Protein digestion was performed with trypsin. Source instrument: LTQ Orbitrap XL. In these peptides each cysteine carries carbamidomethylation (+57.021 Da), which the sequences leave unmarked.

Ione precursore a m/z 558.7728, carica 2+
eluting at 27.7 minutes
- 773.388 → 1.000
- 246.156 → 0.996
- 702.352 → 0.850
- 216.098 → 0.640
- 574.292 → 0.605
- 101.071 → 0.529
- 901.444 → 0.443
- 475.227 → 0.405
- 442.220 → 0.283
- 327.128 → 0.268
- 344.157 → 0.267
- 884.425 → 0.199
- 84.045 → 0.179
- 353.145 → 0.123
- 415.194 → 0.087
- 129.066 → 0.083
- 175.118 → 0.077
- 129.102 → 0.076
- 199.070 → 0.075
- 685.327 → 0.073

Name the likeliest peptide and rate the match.
TNQAQVNDAR, 0.99

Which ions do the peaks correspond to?
84.05 (immonium Q-NH3) | 101.07 (immonium Q) | 175.12 (y1) | 199.07 (b2-NH3) | 216.10 (b2) | 246.16 (y2) | 327.13 (b3-NH3) | 344.16 (b3) | 415.19 (b4) | 442.22 (y8-H2O²⁺) | 475.23 (y4) | 574.29 (y5) | 685.33 (y6-NH3) | 702.35 (y6) | 773.39 (y7) | 884.43 (y8-NH3) | 901.44 (y8)

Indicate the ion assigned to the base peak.
You are looking at y7 at m/z 773.388, which corresponds to the last 7 residues (AQVNDAR), charge 1+.

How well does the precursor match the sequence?
By calculation the m/z is 558.7733, which means an error of -0.8 ppm.

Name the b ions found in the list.
b2, b3 and b4.